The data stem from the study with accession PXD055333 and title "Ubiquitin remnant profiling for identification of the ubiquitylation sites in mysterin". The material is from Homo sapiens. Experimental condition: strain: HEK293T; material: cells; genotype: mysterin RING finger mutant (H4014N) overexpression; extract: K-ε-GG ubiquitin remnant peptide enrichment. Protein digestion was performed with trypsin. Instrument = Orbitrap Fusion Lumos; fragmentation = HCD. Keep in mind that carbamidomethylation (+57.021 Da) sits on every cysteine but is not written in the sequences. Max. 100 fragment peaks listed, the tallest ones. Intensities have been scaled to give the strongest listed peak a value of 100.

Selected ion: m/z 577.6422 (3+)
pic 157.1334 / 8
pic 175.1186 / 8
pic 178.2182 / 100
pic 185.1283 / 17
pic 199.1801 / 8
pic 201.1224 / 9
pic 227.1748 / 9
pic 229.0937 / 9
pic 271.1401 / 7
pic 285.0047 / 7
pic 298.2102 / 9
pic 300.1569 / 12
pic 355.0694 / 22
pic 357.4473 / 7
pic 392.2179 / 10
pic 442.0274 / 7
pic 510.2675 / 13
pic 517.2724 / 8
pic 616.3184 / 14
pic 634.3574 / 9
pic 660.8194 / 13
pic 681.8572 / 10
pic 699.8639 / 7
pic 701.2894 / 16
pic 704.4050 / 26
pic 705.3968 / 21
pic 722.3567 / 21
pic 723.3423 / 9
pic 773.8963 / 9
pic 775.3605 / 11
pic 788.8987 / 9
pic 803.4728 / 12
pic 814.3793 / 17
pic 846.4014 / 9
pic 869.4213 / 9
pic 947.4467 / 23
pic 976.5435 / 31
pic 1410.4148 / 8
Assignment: LAILMK[GG]TAEENLDR
Match confidence: very strong, 99%
Formula: C73H127N21O25S | Matched intensity: 21% | Cleavages seen: 8 of 13 | Source protein: Glycerol-3-phosphate dehydrogenase, mitochondrial (GPD2, P43304) | Protein positions: 701-714 | Species: Homo sapiens | Stretches of unproven order: L1-A2, M5-K6, N11-D13
Assigned peaks:
- a2, 157.1334
- y1, 175.1186
- b2, 185.1283
- b3, 298.2102
- y4, 517.2724
- y10²⁺, 660.8194
- y12²⁺, 773.8963
- y6, 775.3605
- y7, 846.4014
- y8, 947.4467